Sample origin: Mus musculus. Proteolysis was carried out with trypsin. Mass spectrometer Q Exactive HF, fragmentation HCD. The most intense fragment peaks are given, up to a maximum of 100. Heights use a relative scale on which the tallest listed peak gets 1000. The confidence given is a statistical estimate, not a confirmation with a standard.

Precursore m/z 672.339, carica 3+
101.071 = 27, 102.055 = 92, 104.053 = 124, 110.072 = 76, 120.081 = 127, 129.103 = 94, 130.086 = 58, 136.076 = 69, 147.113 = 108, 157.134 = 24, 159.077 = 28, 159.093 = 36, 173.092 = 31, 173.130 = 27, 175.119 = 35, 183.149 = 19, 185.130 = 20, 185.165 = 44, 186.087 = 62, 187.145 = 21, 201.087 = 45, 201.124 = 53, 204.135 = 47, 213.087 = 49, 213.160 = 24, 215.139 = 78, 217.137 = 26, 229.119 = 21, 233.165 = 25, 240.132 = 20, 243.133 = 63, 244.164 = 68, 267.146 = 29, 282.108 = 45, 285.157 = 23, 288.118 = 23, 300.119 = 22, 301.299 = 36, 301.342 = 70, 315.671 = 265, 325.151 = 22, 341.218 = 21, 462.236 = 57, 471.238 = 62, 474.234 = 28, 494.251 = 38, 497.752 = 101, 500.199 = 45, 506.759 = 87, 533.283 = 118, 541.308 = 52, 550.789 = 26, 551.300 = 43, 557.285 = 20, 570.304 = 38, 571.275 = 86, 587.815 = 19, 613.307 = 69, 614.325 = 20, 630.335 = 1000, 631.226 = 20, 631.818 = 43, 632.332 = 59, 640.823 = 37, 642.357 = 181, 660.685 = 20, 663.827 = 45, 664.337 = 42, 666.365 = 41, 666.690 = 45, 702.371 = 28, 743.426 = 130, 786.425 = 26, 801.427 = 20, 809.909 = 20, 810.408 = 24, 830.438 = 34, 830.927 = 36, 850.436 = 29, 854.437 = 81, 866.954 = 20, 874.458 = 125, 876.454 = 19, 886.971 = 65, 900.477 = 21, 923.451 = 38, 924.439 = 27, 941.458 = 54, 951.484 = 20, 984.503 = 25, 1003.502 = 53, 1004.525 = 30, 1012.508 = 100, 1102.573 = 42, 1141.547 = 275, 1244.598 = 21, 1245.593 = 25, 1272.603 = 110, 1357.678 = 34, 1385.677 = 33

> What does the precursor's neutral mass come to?
2013.995 Da; that is (m/z − 1.00728) times 3.

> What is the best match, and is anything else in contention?
DLRGVTPDSAEMLPPNFR
Match confidence: 99%

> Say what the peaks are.
175.119 [y1] | 533.283 [y4] | 267.146 [y4(2+)] | 630.335 [y5] | 315.671 [y5(2+)] | 743.426 [y6] | 874.458 [y7] | 1003.502 [y8] | 229.119 [b2] | 541.308 [b5] | 642.357 [b6] | 854.437 [b8] | 941.458 [b9] | 471.238 [b9(2+)] | 1012.508 [b10] | 506.759 [b10(2+)] | 1141.547 [b11] | 571.275 [b11(2+)] | 1272.603 [b12] | 1385.677 [b13] | 613.307 [y5-NH3] | 923.451 [b9-H2O] | 924.439 [b9-NH3] | 462.236 [b9-H2O(2+)] | 497.752 [b10-H2O(2+)] | 201.124 [a2] | 1244.598 [a12] | 1357.678 [a13] | 159.077 [int SA] | 173.092 [int AE-CO] | 201.087 [int AE] | 213.087 [int PD] | 282.108 [int PDS-H2O] | 288.118 [int SAE] | 300.119 [int PDS] | 500.199 [int PDSAE] | 102.055 [imm. E] | 104.053 [imm. M] | 120.081 [imm. F] | 1245.593 [a12 M+1]

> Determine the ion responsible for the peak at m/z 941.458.
It is b9 at m/z 941.458: the first 9 residues (DLRGVTPDS), charge 1+.